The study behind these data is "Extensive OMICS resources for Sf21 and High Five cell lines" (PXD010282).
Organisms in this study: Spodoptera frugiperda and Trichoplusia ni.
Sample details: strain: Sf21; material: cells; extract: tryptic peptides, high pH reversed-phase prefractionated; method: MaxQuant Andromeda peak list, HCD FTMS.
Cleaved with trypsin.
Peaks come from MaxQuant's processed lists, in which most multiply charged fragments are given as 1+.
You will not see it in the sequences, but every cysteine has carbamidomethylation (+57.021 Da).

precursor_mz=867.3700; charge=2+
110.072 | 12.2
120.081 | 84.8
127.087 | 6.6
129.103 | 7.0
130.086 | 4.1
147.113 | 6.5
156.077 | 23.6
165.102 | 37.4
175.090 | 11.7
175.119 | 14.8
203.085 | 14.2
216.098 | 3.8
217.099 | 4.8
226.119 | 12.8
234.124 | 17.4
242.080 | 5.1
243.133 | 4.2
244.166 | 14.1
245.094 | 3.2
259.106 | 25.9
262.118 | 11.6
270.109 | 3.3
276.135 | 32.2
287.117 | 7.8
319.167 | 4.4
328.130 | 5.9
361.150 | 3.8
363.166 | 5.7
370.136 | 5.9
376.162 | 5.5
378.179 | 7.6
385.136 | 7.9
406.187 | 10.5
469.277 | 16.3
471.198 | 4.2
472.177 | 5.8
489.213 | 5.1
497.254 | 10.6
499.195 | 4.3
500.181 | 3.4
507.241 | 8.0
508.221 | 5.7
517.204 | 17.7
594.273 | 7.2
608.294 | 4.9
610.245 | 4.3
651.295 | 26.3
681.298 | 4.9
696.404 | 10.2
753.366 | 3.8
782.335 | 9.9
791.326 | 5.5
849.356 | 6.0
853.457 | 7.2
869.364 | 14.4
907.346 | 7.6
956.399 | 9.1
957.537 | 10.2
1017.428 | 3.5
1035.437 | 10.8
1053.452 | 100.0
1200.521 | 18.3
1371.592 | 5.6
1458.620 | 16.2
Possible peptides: {"FQSGNFPSSMGSTSGDK": "90%"}
Molecular formula: C72H108N20O28S
Error: -6.2 ppm
Share of listed intensity explained: 56%
Source protein: LanC-like protein 2 (LOC118267121, A0A2H1W9F7)
Observed mass: 1732.725 Da
Peak assignments: Imm-F = 120.081; y1-H2O = 129.103; y1-NH3 = 130.086; y1 = 147.113; int. QS = 216.098; int. NF-CO = 234.124; b2-NH3 = 259.106; int. NF = 262.118; b2 = 276.135; b3 = 363.166; y5 = 507.241; b5-NH3 = 517.204; y6 = 594.273; y7 = 651.295; b6 = 681.298; y8 = 782.335; y9 = 869.364; y10 = 956.399; y11-H2O = 1035.437; y11 = 1053.452; y12 = 1200.521; y14 = 1371.592; y15 = 1458.620